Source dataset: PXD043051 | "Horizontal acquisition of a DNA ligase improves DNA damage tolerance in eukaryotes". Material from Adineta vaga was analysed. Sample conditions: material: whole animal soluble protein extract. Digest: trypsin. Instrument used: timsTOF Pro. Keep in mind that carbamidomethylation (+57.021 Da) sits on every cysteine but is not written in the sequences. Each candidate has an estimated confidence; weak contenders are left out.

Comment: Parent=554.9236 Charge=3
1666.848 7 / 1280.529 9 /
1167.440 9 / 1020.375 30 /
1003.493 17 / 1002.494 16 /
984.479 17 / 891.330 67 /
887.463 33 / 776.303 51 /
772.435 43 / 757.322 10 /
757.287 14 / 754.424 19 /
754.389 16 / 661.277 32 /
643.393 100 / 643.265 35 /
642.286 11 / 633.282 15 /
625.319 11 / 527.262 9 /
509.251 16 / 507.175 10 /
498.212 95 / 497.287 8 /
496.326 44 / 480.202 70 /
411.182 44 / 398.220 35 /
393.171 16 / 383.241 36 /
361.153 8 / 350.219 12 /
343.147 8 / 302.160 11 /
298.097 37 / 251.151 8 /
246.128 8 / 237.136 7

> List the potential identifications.
HCLSYDDEFLHVK 0.99

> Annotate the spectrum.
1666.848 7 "none" / 1280.529 9 "b10" /
1167.440 9 "b9" / 1020.375 30 "b8" /
1003.493 17 "y8 isotope" / 1002.494 16 "y8" /
984.479 17 "y8-H2O" / 891.330 67 "b7" /
887.463 33 "y7" / 776.303 51 "b6" /
772.435 43 "y6" / 757.322 10 "none" /
757.287 14 "none" / 754.424 19 "y6-H2O" /
754.389 16 "none" / 661.277 32 "b5" /
643.393 100 "y5" / 643.265 35 "b5-H2O" /
642.286 11 "none" / 633.282 15 "a5" /
625.319 11 "none" / 527.262 9 "internal-EFLH" /
509.251 16 "none" / 507.175 10 "internal-DDEF" /
498.212 95 "b4" / 497.287 8 "internal-FLHV" /
496.326 44 "y4" / 480.202 70 "b4-H2O" /
411.182 44 "b3" / 398.220 35 "internal-FLH" /
393.171 16 "b3-H2O" / 383.241 36 "y3" /
361.153 8 "internal-CLS" / 350.219 12 "internal-LHV" /
343.147 8 "none" / 302.160 11 "none" /
298.097 37 "b2" / 251.151 8 "internal-LH" /
246.128 8 "none" / 237.136 7 "internal-HV"

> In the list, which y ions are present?
y3, y4, y5, y6, y7 and y8.

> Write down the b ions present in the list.
b2, b3, b4, b5, b6, b7, b8, b9 and b10.